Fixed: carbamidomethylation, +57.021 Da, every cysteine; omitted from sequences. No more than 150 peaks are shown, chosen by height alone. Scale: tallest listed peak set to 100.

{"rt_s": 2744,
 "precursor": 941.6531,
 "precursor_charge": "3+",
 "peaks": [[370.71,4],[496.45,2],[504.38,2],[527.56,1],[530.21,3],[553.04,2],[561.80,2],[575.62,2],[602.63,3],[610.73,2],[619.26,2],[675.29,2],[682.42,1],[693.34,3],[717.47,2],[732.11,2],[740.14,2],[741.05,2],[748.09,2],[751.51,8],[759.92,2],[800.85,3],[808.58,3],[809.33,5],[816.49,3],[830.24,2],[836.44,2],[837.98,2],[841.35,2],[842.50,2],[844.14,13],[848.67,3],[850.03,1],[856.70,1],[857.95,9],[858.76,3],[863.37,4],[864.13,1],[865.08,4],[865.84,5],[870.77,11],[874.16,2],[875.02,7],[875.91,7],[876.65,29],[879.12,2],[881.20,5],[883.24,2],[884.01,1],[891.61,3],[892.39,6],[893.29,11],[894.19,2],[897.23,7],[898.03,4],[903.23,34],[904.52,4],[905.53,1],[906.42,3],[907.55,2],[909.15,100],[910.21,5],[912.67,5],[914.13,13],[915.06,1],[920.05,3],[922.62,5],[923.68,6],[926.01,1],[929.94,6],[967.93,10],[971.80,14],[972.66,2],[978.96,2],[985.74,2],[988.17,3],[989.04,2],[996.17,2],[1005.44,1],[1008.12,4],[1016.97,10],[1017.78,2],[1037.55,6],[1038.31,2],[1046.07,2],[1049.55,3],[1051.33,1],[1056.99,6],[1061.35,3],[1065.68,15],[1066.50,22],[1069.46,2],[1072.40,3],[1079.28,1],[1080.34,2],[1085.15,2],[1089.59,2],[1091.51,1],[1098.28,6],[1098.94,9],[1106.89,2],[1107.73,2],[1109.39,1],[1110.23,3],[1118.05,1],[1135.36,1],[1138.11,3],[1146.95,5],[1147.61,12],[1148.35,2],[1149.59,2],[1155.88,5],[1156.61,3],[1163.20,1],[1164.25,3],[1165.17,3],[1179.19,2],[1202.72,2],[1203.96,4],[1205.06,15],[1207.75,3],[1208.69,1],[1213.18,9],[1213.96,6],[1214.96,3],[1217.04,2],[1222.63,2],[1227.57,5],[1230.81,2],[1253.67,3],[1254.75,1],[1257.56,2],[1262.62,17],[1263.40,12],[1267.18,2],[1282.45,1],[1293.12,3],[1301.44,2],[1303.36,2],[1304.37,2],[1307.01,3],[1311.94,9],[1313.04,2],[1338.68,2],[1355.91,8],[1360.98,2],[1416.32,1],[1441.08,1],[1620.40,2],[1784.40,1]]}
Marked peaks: 496.45: y4 | 800.85: y12²⁺ | 857.95: y13²⁺ +N | 914.13: y14²⁺ +L | 971.80: y15²⁺ +D | 1037.55: y16²⁺ +M | 1065.68: y17²⁺ +G | 1147.61: y18²⁺ +Y | 1205.06: y19²⁺ +D | 1262.62: y20²⁺ +D | 1311.94: y21²⁺ +V | 530.21: b5 | 693.34: b6 +Y | 1016.97: y17-H3PO4²⁺ | 863.37: b8-H2O | 1227.57: b21-H3PO4²⁺ | 909.15: p-H3PO4³⁺
Candidates, best first:
  ISVDDYGMDLNS[Phospho]DDS[Phospho]T[Phospho]DDESHPR (70%)
  ISVDDYGMDLNS[Phospho]DDS[Phospho]TDDES[Phospho]HPR (15%)
  ISVDDYGMDLNS[Phospho]DDST[Phospho]DDES[Phospho]HPR (5%)
Protein: Inner centromere protein (Incenp, Q9WU62)
Protein positions: 785-807

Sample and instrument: This sample is of Mus musculus origin. The sample: run type: fraction series; material: testis; extract: phosphopeptides, SCX-IMAC enrichment; fraction: 2. Digestion of the proteins employed trypsin. Which instrument and fragmentation? LTQ Orbitrap and CID. Fragment m/z values are accurate only to about 0.5.